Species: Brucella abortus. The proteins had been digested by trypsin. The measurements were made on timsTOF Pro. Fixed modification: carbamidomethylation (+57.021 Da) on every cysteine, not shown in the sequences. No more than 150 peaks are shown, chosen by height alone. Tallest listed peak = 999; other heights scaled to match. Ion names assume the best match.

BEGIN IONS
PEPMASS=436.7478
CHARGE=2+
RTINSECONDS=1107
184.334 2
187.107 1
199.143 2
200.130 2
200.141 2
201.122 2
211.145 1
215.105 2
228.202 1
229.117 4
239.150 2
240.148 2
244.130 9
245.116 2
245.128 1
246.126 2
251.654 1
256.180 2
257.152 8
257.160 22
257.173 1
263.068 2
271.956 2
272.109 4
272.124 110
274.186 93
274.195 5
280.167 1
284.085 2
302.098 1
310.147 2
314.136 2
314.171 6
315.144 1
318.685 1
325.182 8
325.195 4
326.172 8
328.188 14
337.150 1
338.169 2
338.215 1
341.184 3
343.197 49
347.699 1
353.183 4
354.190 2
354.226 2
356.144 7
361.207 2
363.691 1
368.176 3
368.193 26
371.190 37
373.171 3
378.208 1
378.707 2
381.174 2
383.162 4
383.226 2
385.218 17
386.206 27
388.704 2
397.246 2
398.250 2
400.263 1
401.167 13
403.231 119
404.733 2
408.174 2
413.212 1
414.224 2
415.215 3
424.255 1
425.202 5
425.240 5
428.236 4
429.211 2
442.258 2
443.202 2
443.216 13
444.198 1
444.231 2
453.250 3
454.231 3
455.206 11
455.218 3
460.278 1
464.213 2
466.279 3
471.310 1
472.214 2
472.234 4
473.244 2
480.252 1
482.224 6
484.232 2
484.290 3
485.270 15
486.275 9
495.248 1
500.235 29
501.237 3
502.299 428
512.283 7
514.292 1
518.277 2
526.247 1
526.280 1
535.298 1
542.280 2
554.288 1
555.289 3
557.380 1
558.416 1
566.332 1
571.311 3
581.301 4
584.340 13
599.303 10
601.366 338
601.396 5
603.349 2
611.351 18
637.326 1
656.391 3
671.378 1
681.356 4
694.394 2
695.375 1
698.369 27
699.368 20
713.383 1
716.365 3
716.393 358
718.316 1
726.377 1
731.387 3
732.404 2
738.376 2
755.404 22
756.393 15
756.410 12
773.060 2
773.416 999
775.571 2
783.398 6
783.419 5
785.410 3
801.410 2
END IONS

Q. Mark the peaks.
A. y2 274.186 | y3 403.231 | y4 502.299 | y4 2+ 251.654 | y5 601.366 | y6 716.393 | y7 773.416 | b3 272.124 | b4 371.190 | b6 599.303 | b7 698.369 | y2-NH3 257.160 | y3-H2O 385.218 | y3-NH3 386.206 | y4-H2O 484.290 | y4-NH3 485.270 | y5-NH3 584.340 | y7-H2O 755.404 | y7-NH3 756.393 | y7-H2O 2+ 378.208 | b4-H2O 353.183 | a3 244.130 | a4 343.197 | a6 571.311 | precursor-NH3 2+ 428.236 | int VV 199.143 | int VE-CO 201.122 | int VE 229.117 | int DVV 314.171 | int VVE 328.188 | int DVVE 443.216 | b4-H2O isotope 354.190 | y4-NH3 isotope 486.275 | b7 isotope 699.368 | y7-H2O isotope 756.410

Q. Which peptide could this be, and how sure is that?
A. VGDVVEVR
P(correct): 99%
Other contenders: none found

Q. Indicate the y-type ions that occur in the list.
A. y2, y3, y4, y5, y6 and y7.

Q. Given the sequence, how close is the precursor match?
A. Referenced to the computed m/z of 436.7454, the error is +5.4 ppm.